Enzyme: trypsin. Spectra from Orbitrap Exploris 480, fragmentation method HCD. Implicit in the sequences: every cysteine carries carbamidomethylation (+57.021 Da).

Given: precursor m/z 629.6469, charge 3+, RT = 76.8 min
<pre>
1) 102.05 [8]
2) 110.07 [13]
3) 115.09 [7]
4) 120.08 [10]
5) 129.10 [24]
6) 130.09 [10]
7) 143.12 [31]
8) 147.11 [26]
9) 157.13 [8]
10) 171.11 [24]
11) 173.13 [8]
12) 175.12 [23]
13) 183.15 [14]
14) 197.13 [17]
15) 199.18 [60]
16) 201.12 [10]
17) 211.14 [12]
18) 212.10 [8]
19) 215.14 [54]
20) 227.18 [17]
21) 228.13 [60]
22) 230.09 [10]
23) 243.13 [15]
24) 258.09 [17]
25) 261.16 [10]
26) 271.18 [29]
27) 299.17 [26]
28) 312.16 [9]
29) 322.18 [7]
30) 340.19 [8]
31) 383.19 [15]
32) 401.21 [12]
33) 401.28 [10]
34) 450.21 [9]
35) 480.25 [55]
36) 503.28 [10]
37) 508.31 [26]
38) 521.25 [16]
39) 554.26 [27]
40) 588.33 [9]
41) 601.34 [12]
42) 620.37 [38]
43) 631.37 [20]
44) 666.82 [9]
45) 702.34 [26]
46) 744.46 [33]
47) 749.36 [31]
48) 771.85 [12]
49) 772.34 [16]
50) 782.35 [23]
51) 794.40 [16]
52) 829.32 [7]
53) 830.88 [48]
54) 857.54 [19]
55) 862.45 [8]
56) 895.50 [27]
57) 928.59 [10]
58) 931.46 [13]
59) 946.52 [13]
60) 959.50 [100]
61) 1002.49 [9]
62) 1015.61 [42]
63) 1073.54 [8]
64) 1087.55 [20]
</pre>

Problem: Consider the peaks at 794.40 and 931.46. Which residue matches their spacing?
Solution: Delta = 137.06; match: histidine (H) (residue mass 137.06).

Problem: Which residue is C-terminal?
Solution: K (lysine).

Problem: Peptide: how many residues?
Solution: 18 residues long.

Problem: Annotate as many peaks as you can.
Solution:
147.11 y1
261.16 y3
794.40 y7
931.46 y8
1002.49 y9
1073.54 y10
666.82 y13++
702.34 y14++
782.35 y15++
830.88 y16++
554.26 y16+++
227.18 b2
129.10 y1-H2O
130.09 y1-NH3
199.18 a2
102.05 Imm-E
110.07 Imm-H

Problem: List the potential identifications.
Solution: IIPCAGAMAAHYEQLGGK 99%
Probably co-isolated: AVGAPIEVAGM[Oxidation]AR, 2+, precursor 629.34. Ions: b2 171.11, y1 175.12, b3 228.13, b4 299.17, y4 450.21, y5 521.25, y7 749.36, y8 862.45, y9 959.50, y11 1087.55